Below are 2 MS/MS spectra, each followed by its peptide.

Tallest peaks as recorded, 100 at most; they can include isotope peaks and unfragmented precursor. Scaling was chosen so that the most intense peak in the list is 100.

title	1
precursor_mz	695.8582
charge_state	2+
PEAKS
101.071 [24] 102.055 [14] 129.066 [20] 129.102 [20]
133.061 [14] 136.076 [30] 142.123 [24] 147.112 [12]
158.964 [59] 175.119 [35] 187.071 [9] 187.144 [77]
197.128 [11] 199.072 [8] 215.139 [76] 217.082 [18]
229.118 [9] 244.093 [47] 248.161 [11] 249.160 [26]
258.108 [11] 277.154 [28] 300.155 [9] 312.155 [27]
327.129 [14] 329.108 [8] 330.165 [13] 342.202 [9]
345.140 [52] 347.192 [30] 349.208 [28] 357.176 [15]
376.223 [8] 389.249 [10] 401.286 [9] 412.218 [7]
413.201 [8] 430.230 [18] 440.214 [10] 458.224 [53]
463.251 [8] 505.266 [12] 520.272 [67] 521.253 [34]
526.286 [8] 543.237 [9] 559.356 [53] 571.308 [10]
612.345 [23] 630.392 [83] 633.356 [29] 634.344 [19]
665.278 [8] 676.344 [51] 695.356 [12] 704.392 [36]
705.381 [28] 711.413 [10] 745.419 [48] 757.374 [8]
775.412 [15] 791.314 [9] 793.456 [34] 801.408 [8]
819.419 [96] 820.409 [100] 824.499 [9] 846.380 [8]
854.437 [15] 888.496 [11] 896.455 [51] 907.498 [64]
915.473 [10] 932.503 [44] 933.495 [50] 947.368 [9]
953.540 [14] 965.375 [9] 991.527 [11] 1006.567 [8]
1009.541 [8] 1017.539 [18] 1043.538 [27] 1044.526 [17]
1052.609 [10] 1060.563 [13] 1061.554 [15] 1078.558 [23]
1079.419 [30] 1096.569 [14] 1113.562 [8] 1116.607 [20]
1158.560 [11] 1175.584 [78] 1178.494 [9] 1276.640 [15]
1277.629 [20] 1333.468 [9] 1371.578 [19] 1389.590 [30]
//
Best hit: ITDQIDAIGNTTK via the M+1 peak
P(correct): 90%
Modified residues: none
Peak annotations: 101.071 is Imm-Q; 129.102 is y1-H2O; 147.112 is y1; 187.144 is a2; 197.128 is b2-H2O; 215.139 is b2; 248.161 is y2; 300.155 is int. IDA; 312.155 is b3-H2O; 327.129 is int. TDQ-H2O; 330.165 is b3; 345.140 is int. TDQ; 349.208 is y3; 357.176 is int. DQI; 430.230 is a4; 440.214 is b4-H2O; 458.224 is b4; 463.251 is y4; 520.272 is y5; 571.308 is b5; 633.356 is y6; 704.392 is y7; 757.374 is b7; 801.408 is y8-H2O; 819.419 is y8; 915.473 is y9-NH3; 932.503 is y9; 1043.538 is y10-NH3; 1060.563 is y10; 1158.560 is y11-NH3; 1175.584 is y11; 1276.640 is y12

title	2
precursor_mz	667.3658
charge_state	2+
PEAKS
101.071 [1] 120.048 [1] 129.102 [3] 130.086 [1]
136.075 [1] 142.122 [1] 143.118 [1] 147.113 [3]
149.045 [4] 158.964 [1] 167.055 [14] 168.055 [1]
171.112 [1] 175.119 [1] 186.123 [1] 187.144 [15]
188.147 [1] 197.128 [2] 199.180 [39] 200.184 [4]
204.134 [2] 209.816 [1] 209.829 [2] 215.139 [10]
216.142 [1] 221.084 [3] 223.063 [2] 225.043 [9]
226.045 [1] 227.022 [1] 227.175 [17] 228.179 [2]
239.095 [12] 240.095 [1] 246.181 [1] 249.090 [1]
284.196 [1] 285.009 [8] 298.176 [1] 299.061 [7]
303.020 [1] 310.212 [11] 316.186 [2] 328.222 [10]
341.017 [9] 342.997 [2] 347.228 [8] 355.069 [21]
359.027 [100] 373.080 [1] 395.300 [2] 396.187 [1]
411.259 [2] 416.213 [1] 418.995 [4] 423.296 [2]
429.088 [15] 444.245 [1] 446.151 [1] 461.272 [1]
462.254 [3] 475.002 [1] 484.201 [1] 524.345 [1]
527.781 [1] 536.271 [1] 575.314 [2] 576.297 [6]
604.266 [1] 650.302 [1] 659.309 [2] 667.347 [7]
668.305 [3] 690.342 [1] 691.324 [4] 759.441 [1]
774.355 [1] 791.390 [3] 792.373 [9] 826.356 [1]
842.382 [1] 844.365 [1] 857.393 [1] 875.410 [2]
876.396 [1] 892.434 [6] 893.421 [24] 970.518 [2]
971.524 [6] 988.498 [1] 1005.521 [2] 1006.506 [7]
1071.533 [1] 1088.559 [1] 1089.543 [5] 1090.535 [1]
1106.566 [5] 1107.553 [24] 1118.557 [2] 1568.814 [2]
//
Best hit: LITLTTDNN[Deamidated]TVK
P(correct): 95%
Modified residues: deamidation on N9
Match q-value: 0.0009
Peak annotations: 129.102 is y1-H2O; 130.086 is y1-NH3; 147.113 is y1; 199.180 is a2; 200.184 is a2 13C; 227.175 is b2; 228.179 is b2 13C; 246.181 is y2; 298.176 is int. TLT-H2O; 310.212 is b3-H2O; 316.186 is int. TLT; 328.222 is b3; 347.228 is y3; 423.296 is b4-H2O; 444.245 is y4-H2O; 446.151 is int. TDNN[Deamidated]; 462.254 is y4; 524.345 is b5-H2O; 576.297 is y5; 691.324 is y6; 774.355 is y7-H2O; 792.373 is y7; 875.410 is y8-H2O; 876.396 is y8-NH3; 893.421 is y8; 988.498 is y9-H2O; 1006.506 is y9; 1089.543 is y10-H2O; 1107.553 is y10

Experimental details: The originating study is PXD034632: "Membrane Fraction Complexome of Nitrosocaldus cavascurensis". Derived from Candidatus Nitrosocaldus cavascurensis. The study investigates the subunit composition of the archaeal ammonia monooxygenase (AMO) complex using blue-native PAGE complexome profiling of membrane protein complexes. This dataset covers the thermophilic ammonia-oxidizing archaeon Nitrosocaldus cavascurensis, grown as a bioreactor batch culture; selected gel bands from one membrane preparation were analysed by mass spectrometry. Proteins were subjected to digestion with trypsin. Spectrometer: Q Exactive HF. Where isotope peaks gave a fragment's charge, it was converted to its singly charged m/z.